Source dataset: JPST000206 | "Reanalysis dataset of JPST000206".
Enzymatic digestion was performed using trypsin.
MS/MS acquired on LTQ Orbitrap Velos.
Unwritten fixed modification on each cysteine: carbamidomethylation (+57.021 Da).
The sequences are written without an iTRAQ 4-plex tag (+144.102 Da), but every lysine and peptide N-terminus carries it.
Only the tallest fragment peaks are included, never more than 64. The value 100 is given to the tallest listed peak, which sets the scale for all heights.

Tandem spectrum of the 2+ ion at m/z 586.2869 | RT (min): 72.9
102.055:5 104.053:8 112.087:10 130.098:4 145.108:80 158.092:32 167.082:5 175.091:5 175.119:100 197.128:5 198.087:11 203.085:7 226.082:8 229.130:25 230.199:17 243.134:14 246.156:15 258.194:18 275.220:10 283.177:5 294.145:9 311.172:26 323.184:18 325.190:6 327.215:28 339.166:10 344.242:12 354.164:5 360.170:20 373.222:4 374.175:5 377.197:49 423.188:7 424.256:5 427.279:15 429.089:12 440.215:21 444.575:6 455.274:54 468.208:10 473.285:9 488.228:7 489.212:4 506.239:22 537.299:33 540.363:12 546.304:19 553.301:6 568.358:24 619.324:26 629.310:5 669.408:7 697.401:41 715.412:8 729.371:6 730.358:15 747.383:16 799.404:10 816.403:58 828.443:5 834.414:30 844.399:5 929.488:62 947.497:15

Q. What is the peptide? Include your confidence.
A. IS[Phospho]QLEMAR (prob. 99%)

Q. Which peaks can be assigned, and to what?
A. 102.055 = Imm-E, 104.053 = Imm-M, 112.087 = Imm-R-17, 145.108 = intact tag, 158.092 = y1-17, 175.091 = int. MA-28, 175.119 = y1, 203.085 = int. MA, 229.130 = y2-17, 230.199 = a1, 243.134 = int. LE, 246.156 = y2, 258.194 = b1, 327.215 = b2-98, 360.170 = y3-17, 374.175 = int. LEM, 377.197 = y3, 455.274 = b3-98, 488.228 = y4-18, 489.212 = y4-17, 506.239 = y4, 537.299 = precursor-98^2+, 568.358 = b4-98, 619.324 = y5, 697.401 = b5-98, 729.371 = y6-18, 730.358 = y6-17, 747.383 = y6, 816.403 = y7-98, 828.443 = b6-98

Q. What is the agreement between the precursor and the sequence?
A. The theoretical value, m/z 586.2868, yields a relative error of +0.2 ppm.

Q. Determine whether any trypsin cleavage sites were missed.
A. No.

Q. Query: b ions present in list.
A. b1.